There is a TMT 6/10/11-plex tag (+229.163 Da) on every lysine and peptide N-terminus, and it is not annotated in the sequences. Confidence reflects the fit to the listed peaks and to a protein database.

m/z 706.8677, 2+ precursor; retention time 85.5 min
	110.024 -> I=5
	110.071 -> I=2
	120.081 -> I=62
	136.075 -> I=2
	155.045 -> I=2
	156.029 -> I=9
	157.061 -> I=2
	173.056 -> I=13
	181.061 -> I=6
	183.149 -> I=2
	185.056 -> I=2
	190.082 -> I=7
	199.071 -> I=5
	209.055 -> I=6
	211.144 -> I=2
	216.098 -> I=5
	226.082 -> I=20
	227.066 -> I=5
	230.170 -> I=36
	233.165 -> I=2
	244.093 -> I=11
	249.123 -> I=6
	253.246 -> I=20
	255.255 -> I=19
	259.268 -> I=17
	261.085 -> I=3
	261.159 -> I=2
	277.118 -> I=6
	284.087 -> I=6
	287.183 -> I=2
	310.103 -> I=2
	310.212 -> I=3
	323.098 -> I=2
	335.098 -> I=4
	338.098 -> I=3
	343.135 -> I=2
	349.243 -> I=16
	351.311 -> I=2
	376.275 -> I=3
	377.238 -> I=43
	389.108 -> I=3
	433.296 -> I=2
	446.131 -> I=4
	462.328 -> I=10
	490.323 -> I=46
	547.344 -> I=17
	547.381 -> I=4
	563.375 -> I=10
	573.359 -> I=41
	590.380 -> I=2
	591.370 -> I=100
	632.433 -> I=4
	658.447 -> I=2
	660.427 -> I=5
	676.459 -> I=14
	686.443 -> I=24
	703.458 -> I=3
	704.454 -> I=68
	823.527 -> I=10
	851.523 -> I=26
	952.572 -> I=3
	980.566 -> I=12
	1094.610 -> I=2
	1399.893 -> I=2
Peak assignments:
m/z 120.081: imm(F)
m/z 173.056: y(2)-NH3
m/z 190.082: y(2)
m/z 216.098: EN-CO internal
m/z 226.082: EN-H2O internal
m/z 230.170: cleaved tag
m/z 233.165: LF-CO internal
m/z 244.093: EN internal
m/z 249.123: FE-CO internal
m/z 261.159: LF internal
m/z 277.118: FE internal
m/z 349.243: a(1)
m/z 377.238: b(1)
m/z 462.328: a(2)
m/z 490.323: b(2)
m/z 563.375: a(3)
m/z 573.359: b(3)-H2O
m/z 591.370: b(3)
m/z 676.459: a(4)
m/z 686.443: b(4)-H2O
m/z 704.454: b(4)
m/z 823.527: a(5)
m/z 851.523: b(5)
m/z 952.572: a(6)
m/z 980.566: b(6)
m/z 1094.610: b(7)
Ranking:
* FLTLFENENG [confident, 99%]
Mods: only the fixed ones
Formula: C62[13C]4H98N13[15N]O20
Monoisotopic mass: 1411.7186 Da
Error: +1.6 ppm
Share of listed intensity explained: 76%
Bonds covered: 8 of 9
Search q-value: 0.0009
Peptide ends: one end was not made by the enzyme
Residues the ladder does not order: N9-G10

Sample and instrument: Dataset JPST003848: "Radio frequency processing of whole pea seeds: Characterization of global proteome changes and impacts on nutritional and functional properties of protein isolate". The sample originates from Lathyrus oleraceus subsp. oleraceus. Proteolytic enzyme: trypsin. Instrument = Q Exactive.